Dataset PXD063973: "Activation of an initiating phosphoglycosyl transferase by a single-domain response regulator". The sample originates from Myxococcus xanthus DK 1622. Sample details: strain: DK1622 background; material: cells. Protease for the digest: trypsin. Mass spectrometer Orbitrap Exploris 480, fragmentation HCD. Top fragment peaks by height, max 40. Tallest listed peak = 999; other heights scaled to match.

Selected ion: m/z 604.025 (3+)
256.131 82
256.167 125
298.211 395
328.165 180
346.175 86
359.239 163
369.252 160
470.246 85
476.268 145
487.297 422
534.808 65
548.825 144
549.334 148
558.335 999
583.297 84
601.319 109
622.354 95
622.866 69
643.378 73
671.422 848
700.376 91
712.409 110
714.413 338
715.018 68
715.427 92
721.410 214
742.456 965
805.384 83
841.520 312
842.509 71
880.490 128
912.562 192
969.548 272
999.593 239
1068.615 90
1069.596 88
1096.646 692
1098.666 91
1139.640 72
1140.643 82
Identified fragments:
256.167,int LAA
298.211,b3
328.165,int PTF-H2O
346.175,int PTF
359.239,y3
369.252,b4
487.297,y4
548.825,y11++
549.334,b6-H2O
558.335,y5
622.354,y12++
671.422,y6
712.409,y14-H2O++
714.413,b7
721.410,y14++
742.456,y7
841.520,y8
880.490,b9-H2O
912.562,y9
969.548,b10
999.593,y10
1068.615,b11
1096.646,y11
1139.640,b12
1140.643,b12 M+1
What it could be:
* LLAAPTFPSAVALAQLAR | secure, 99%
Calculated mass: 1809.0513 Da
Cleavages seen: 12 of 17
From protein: Peptidase family M22, nonpeptidase-like protein (MXAN_2559, Q1D995)